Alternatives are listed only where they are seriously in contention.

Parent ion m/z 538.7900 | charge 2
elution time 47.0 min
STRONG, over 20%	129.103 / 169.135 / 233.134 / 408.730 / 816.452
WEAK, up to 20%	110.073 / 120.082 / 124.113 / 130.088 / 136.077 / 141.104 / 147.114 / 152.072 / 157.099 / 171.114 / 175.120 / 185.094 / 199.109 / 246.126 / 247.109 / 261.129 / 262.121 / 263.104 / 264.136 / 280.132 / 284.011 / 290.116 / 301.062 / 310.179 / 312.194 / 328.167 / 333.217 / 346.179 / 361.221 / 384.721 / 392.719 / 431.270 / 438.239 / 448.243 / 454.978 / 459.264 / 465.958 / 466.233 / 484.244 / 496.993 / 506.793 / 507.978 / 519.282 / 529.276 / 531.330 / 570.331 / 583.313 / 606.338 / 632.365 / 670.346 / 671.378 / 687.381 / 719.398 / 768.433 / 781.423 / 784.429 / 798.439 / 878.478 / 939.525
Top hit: M[Oxidation]LPSLADVSK, confident
Elemental formula: C46H81N11O16S; Calculated mass: 1075.5583 Da; Intensity explained: 54%; Cleavages seen: 7 of 9
Fragment assignments:
129.10  y1-H2O
130.09  y1-NH3
147.11  y1
157.10  int(PS-CO)
185.09  int(PS)
233.13  a2
261.13  b2
333.22  y3
408.73  y8++
448.24  y4
484.24  int(PSLAD)
506.79  parent-CH4SO++
519.28  y5
583.31  int(PSLADV)
632.37  y6
719.40  y7
798.44  y8-H2O
816.45  y8

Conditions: The analysed material came from Homo sapiens. Fragment ions were generated by HCD.